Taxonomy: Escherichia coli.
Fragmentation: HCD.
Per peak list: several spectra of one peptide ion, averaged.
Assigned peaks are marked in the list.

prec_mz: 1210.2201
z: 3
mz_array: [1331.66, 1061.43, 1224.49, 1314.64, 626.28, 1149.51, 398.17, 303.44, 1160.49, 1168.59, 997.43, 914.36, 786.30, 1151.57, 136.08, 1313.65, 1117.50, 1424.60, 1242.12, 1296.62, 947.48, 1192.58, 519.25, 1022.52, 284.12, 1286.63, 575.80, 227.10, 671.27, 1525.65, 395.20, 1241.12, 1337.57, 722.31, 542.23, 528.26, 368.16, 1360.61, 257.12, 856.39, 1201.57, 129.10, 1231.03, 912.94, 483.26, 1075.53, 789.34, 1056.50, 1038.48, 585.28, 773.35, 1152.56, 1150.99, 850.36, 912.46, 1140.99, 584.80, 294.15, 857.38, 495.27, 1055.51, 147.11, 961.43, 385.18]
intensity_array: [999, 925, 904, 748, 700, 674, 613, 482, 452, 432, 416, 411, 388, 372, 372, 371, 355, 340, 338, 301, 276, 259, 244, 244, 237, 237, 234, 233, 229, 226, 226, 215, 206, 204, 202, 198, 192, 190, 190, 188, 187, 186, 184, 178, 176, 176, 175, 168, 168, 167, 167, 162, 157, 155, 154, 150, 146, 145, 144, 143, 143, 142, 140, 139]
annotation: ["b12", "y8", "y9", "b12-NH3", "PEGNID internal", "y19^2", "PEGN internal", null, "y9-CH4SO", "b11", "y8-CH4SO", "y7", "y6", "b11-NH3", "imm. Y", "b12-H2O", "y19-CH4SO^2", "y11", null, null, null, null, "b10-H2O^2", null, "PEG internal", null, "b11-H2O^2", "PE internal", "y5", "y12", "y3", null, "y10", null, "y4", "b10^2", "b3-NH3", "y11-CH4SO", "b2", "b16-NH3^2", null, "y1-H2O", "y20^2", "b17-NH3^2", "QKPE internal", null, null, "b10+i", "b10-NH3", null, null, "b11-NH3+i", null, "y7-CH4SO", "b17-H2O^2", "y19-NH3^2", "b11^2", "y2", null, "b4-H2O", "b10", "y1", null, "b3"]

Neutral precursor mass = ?
3627.638 Da, found by subtracting 1.00728 from the m/z and multiplying the difference by 3.

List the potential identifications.
#1 QQQKPEGSATLYPEGNIDFTSLYFQDEM(+15.99)TM(+15.99)K [99%]

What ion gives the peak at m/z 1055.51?
At m/z 1055.51: b10, corresponding to the first 10 residues (QQQKPEGSAT), charge 1+.

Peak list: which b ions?
b2, b3, b10, b11 and b12.

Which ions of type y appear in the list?
y1, y2, y3, y4, y5, y6, y7, y8, y9, y10, y11, y12, y19 and y20.

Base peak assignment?
m/z 1331.66 represents b12, namely the first 12 residues (QQQKPEGSATLY), charge 1+.